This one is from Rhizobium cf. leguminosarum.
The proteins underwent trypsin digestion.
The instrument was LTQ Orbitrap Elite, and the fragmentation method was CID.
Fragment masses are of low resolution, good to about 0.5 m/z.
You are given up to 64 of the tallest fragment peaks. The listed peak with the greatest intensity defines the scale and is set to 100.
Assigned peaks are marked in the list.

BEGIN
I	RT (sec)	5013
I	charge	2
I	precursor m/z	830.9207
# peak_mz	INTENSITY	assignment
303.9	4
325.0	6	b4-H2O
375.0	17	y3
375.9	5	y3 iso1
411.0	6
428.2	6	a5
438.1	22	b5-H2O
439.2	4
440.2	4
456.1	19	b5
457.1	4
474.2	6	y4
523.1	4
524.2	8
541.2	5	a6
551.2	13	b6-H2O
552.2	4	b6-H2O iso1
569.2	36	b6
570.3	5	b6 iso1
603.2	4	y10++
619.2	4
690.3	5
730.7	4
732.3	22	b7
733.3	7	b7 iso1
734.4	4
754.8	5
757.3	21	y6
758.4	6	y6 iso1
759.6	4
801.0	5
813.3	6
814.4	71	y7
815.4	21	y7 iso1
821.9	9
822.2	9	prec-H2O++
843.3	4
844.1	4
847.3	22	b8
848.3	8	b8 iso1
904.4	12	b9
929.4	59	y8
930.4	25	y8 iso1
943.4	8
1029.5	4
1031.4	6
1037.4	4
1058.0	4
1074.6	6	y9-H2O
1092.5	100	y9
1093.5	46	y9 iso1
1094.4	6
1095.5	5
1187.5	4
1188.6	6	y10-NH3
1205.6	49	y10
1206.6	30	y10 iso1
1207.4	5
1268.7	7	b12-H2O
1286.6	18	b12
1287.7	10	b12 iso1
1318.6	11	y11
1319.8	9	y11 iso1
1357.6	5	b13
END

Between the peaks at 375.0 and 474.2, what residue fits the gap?
The distance between the peaks is 99.2, which fits the residue mass of valine (V), 99.1.

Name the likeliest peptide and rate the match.
EAAALLYDGPWVAER
Estimated confidence: 0.99

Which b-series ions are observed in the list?
b5, b6, b7, b8, b9, b12 and b13.

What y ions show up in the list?
y3, y4, y6, y7, y8, y9, y10 and y11.

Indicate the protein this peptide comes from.
Allophanate hydrolase (GGE16_005704, A0AAE2MQ10, Rhizobium leguminosarum), residues 296 to 310; the same sequence is also encoded elsewhere (other genes: 10).